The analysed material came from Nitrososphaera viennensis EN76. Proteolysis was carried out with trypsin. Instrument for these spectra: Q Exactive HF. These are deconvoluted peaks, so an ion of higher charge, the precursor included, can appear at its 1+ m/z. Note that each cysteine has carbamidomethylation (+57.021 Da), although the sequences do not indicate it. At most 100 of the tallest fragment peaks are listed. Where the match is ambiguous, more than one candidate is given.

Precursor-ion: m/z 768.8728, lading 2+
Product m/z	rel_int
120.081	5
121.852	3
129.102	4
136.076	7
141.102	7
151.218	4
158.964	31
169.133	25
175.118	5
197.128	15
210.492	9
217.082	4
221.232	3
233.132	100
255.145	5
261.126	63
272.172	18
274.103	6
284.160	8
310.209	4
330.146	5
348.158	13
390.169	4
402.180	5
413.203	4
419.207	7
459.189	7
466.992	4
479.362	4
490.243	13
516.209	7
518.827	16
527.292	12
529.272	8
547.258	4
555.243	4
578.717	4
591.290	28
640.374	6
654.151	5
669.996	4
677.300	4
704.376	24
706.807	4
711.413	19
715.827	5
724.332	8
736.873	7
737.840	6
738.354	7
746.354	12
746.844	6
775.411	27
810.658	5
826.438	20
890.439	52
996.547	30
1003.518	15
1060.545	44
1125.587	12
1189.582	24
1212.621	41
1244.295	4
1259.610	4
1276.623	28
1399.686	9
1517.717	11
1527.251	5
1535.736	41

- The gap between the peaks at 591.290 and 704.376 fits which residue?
  Delta = 113.086; match: leucine or isoleucine (L/I) (residue mass 113.084).

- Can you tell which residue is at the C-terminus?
  Residue: arginine (R).

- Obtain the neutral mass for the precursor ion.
  Applying (m/z − 1.00728) × 2 yields 1535.731 Da.

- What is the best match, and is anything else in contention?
  M[+15.9949]LSEGLDALTAM[+15.9949]PR
Confidence: high, 99%
Competing matches: -

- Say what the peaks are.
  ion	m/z
y1 +R	175.118
y2 +P	272.172
y3 +M[+15.9949]	419.207
y4 +A	490.243
y5 +T	591.290
y6 +L	704.376
y7 +A	775.411
y8 +D	890.439
y9 +L	1003.518
y10 +G	1060.545
y11 +E	1189.582
y12 +S	1276.623
b2 +M[+15.9949]L	261.126
b3 +S	348.158
y2-NH3	255.145
y3-NH3	402.180
y5-CH4SO	527.292
y6-CH4SO	640.374
y7-CH4SO	711.413
y8-CH4SO	826.438
y10-CH4SO	996.547
y11-CH4SO	1125.587
y12-CH4SO	1212.621
b2-CH4SO	197.128
b3-CH4SO	284.160
b3-H2O	330.146
b4-CH4SO	413.203
b4-H2O	459.189
b5-H2O	516.209
a2	233.132
p-CH4SO^2	736.873
SE internal	217.082
SEG internal	274.103

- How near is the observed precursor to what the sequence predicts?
  The m/z should be 768.8735 in theory, so the error is -0.9 ppm.